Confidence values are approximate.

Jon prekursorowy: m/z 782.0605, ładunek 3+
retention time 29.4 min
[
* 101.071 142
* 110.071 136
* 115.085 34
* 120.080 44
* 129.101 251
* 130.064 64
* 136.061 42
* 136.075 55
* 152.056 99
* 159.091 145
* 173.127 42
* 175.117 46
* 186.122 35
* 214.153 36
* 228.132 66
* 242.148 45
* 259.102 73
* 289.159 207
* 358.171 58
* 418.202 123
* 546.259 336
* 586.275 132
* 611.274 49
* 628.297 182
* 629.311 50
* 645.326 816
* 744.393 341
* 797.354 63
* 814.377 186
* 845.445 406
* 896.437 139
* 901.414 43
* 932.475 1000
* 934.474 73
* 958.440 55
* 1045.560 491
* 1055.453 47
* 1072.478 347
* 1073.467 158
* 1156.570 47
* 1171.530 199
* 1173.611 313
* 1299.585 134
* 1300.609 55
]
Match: KDQQQWSGNVQLSTVVQENR
Estimated probability: 99%
PTMs: none
Precursor mass error: +1.3 ppm
Backbone bonds with an ion: 15 of 19
Organism: Vibrio cholerae
Stretches of unproven order: K1-Q5
Peak assignments: 101.071 (imm(Q)) | 159.091 (imm(W)) | 175.117 (y1) | 214.153 (int. QL-CO) | 228.132 (int. VQ) | 242.148 (int. QL) | 259.102 (int. SGN) | 289.159 (y2) | 358.171 (int. SGNV) | 418.202 (y3) | 546.259 (y4) | 586.275 (b10++) | 611.274 (b5-NH3) | 628.297 (b5) | 645.326 (y5) | 744.393 (y6) | 797.354 (b6-NH3) | 814.377 (b6) | 845.445 (y7) | 901.414 (b7) | 932.475 (y8) | 958.440 (b8) | 1045.560 (y9) | 1055.453 (b9-NH3) | 1072.478 (b9) | 1156.570 (y10-NH3) | 1171.530 (b10) | 1173.611 (y10) | 1299.585 (b11)

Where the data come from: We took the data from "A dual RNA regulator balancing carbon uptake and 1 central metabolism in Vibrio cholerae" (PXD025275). The sample under study is from Vibrio cholerae O1 biovar El Tor str. N16961. The sample: material: cell lysate immunoprecipitate; genotype: wild type with SPA-tagged vcdP over-expression plasmid; treatment: anti-FLAG pull-down; medium: LB; time: mid-log phase. For digestion, trypsin was used. Spectra were recorded on Q Exactive Plus using HCD fragmentation.